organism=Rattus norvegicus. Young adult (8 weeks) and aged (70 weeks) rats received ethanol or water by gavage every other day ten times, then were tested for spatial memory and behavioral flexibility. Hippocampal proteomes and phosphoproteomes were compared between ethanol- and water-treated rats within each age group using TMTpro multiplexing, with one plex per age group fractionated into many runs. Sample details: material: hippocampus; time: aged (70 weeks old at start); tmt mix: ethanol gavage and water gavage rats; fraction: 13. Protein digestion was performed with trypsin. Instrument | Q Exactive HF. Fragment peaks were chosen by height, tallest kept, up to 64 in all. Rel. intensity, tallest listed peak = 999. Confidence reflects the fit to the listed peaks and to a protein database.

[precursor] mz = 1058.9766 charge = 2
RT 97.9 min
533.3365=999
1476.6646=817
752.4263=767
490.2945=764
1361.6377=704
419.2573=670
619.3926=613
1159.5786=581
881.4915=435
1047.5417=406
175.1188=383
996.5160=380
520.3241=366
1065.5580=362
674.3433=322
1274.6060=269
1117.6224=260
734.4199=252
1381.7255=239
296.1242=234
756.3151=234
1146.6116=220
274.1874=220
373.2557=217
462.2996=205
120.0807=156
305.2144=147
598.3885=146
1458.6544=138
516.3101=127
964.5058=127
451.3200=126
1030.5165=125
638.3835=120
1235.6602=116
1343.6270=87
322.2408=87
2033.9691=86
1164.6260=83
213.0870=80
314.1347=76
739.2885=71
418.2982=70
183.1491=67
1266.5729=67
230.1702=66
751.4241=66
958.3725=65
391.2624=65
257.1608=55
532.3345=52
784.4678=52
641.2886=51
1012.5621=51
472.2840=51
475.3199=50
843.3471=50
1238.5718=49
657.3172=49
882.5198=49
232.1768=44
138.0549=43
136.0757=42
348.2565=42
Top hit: (tmtpro)-NAC(triox)DSDYDFDVFVVR (fairly high, 90%)
Monoisotopic mass: 2115.9380 Da
Intensity explained: 58%
Bonds covered: 14 of 14
Protein's organism: Rattus norvegicus
Precursor neutral mass: 2115.939 Da
Order not fixed by the main ion series: none
Peak identities: [(120.0807, "F immonium"), (136.0757, "Y immonium"), (175.1188, "y1"), (257.1608, "y2-NH3"), (274.1874, "y2"), (305.2144, "intact tag"), (373.2557, "y3"), (391.2624, "a1"), (419.2573, "b1"), (462.2996, "a2"), (472.2840, "b2-H2O"), (490.2945, "b2"), (520.3241, "y4"), (619.3926, "y5"), (641.2886, "b3"), (734.4199, "y6"), (739.2885, "b4-NH3"), (756.3151, "b4"), (843.3471, "b5"), (881.4915, "y7"), (958.3725, "b6"), (996.5160, "y8"), (1159.5786, "y9"), (1274.6060, "y10"), (1343.6270, "y11-H2O"), (1361.6377, "y11"), (1458.6544, "y12-H2O"), (1476.6646, "y12")]